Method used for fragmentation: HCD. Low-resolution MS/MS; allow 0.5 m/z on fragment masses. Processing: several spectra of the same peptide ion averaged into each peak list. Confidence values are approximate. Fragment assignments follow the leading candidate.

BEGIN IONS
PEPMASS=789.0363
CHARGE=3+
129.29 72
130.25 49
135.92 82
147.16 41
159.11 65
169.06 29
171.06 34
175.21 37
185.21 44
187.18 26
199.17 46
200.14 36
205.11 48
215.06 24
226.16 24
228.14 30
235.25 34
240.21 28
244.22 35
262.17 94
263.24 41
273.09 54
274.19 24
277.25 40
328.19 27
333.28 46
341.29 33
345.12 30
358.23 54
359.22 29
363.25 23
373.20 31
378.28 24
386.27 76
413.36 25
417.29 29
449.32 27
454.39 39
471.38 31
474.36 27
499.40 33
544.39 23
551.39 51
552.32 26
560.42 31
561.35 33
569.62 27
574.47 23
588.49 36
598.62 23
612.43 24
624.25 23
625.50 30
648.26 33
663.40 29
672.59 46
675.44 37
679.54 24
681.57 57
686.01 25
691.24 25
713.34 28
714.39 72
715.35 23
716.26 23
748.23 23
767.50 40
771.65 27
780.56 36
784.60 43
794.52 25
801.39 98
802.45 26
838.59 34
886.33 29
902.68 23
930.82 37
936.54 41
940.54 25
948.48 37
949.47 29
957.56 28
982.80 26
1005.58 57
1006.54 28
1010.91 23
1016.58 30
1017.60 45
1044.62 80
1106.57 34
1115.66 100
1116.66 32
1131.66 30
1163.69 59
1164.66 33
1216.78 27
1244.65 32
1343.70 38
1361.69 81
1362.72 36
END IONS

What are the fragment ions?
801.39 [y7] | 262.17 [y2] | 1361.69 [y13] | 386.27 [b4] | 714.39 [y6] | 159.11 [b2] | 1163.69 [y11] | 1005.58 [y9] | 681.57 [y13++] | 273.09 [b3] | 551.39 [y5] | 175.21 [y1] | 948.48 [y8] | 1362.72 [y13 iso1] | 1106.57 [y10] | 1164.66 [y11 iso1] | 499.40 [b5] | 949.47 [y8 iso1] | 1006.54 [y9 iso1] | 802.45 [y7 iso1] | 715.35 [y6 iso1]

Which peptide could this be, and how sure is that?
1. ASNLIYVDQPTGTGFSYSSDSR [99%]

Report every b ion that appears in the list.
b2, b3, b4 and b5.